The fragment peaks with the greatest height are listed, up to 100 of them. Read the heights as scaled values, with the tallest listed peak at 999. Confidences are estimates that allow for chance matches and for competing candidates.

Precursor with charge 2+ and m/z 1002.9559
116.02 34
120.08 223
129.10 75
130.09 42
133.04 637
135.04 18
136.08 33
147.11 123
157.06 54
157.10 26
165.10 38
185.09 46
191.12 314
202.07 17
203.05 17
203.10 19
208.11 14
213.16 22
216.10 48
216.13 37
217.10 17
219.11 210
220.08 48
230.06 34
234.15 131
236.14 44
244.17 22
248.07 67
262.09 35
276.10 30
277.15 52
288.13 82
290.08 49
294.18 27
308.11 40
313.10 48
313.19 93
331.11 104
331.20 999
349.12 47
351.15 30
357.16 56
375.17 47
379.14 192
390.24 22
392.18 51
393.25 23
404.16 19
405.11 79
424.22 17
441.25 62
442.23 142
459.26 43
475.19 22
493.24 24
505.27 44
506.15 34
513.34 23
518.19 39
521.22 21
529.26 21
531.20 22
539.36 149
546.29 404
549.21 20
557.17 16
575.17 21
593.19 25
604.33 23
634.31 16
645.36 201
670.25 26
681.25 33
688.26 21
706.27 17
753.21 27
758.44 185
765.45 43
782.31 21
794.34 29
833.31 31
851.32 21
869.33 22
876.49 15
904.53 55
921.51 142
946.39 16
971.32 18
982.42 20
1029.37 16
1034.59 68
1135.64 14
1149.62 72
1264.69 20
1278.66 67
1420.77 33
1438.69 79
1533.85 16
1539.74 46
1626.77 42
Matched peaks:
mz,ion
147.11,y1
234.15,y2
331.20,y3
459.26,y4
546.29,y5
645.36,y6
758.44,y7
921.51,y8
1034.59,y9
1149.62,y10
1278.66,y11
1438.69,y12
1539.74,y13
1626.77,y14
219.11,b2
379.14,b3
971.32,b8
129.10,y1-H2O
130.09,y1-NH3
216.13,y2-H2O
313.19,y3-H2O
441.25,y4-H2O
442.23,y4-NH3
529.26,y5-NH3
549.21,b5-H2O
191.12,a2
351.15,a3
157.10,internal-PS-CO
185.09,internal-PS
213.16,internal-LV
216.10,internal-SQ
220.08,internal-C[Carbamidomethyl]S-CO
230.06,internal-C[Carbamidomethyl]S-H2O
248.07,internal-C[Carbamidomethyl]S
262.09,internal-TC[Carbamidomethyl]
277.15,internal-LY
290.08,internal-C[Carbamidomethyl]E
308.11,internal-FC[Carbamidomethyl]
349.12,internal-C[Carbamidomethyl]ST
390.24,internal-LYL
392.18,internal-DLY
405.11,internal-C[Carbamidomethyl]ED
505.27,internal-DLYL
506.15,internal-TC[Carbamidomethyl]ED
518.19,internal-C[Carbamidomethyl]EDL
521.22,internal-EDLY
120.08,imm(F)
133.04,imm(C(cam))
136.08,imm(Y)
217.10,internal-SQ iso1
Interpretation: AFC[Carbamidomethyl]STC[Carbamidomethyl]EDLYLVSQPSK (high, 99%)
Elemental formula: C86H133N21O30S2
Monoisotopic mass: 2003.8969 Da
Mass error: +0.2 ppm
Cleavages seen: 15 of 16
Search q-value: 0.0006
Measured neutral mass: 2003.897 Da
Order taken from the database: A1-F2

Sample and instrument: The study covers Spodoptera frugiperda and Trichoplusia ni. Sample details: strain: Sf21; material: cells; extract: tryptic peptides, high pH reversed-phase prefractionated; method: MaxQuant Andromeda peak list, HCD FTMS. Proteins were proteolysed with trypsin. Charge deconvolution was applied to those fragments whose charge was readable.